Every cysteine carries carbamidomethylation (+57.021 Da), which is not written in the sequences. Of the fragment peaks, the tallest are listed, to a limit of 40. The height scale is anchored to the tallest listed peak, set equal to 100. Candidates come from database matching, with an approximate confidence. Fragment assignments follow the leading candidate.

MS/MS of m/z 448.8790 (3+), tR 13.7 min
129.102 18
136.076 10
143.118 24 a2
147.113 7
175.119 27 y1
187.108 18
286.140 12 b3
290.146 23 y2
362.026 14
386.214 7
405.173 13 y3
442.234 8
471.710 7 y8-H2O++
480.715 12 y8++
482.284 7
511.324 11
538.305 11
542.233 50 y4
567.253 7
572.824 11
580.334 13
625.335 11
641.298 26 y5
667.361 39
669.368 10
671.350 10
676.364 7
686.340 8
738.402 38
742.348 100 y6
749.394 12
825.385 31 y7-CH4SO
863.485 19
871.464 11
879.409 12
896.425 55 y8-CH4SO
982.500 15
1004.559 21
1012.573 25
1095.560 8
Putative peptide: GLDVAM[Oxidation]TVHDDR
Certainty: near certain, 99%
Mass error: +0.9 ppm
Cleavages seen: 8 of 11
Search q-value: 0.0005
Source protein: Aminomethyltransferase (CHLRE_03g193750v5, A0A2K3DYI9)
Protein's organism: Chlamydomonas reinhardtii
Order not shown by the fragments: G1-D3, A5-M6

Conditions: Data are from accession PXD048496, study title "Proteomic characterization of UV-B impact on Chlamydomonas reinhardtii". The sample derives from Chlamydomonas reinhardtii. Sample details: material: cells, membrane-enriched pellet; treatment: UV-B; time: 16 h; medium: High Salt Medium. Proteins were digested with trypsin. Instrument | Q Exactive HF.